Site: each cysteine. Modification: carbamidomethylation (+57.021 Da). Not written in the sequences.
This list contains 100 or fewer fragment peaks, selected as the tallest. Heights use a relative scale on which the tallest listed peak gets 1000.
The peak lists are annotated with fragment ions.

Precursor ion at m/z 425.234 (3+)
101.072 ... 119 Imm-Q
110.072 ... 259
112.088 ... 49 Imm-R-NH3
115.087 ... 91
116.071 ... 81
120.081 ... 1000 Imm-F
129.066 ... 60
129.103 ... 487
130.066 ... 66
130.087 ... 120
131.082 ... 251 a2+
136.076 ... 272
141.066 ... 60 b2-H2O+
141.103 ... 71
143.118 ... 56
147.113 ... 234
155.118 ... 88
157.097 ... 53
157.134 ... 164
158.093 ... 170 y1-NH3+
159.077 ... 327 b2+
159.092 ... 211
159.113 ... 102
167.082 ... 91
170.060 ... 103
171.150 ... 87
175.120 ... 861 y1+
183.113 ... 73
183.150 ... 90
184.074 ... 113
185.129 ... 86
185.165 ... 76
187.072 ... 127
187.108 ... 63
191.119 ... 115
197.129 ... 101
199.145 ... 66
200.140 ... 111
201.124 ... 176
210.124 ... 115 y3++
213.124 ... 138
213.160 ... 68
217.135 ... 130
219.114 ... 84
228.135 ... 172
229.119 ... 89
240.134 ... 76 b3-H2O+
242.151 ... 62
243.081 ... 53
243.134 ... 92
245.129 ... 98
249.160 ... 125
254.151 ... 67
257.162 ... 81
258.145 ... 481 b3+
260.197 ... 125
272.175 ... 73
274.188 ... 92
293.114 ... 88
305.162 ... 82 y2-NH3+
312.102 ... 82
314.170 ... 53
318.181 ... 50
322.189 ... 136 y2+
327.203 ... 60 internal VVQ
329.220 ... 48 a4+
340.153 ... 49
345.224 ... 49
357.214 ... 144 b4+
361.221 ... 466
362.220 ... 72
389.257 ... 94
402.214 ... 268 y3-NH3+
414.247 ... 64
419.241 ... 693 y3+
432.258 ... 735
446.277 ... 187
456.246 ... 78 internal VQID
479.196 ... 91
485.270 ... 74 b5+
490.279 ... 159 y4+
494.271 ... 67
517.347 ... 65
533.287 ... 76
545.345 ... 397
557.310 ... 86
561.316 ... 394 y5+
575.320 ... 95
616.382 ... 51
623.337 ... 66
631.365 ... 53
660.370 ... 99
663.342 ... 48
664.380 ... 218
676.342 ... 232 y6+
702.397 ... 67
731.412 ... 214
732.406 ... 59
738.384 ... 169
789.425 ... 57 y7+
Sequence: SAVVQIDAAPFR
Certainty: very high, 99%
Alternative assignments: nothing close
Modified residues: none
Formula: C57H92N16O17
Calculated mass: 1272.6826 Da
Matched intensity: 39%
Backbone bonds with an ion: 10 of 11
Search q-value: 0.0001
Observed mass: 1272.680 Da
Residues the ladder does not order: S1-A2

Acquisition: Derived from Neurospora crassa. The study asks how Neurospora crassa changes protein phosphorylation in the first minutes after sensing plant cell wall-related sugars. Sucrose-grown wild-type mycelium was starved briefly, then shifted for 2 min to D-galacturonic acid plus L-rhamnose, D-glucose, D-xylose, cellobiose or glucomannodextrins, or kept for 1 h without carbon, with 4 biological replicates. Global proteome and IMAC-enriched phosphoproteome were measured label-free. Sample conditions: strain: FGSC 2489; genotype: wild type; medium: Vogel's salts, pre-grown on 2% sucrose; treatment: D-xylose; dose: 2 mM; time: 2 minute. The proteins were cleaved with trypsin. Note that the instrument was Q Exactive.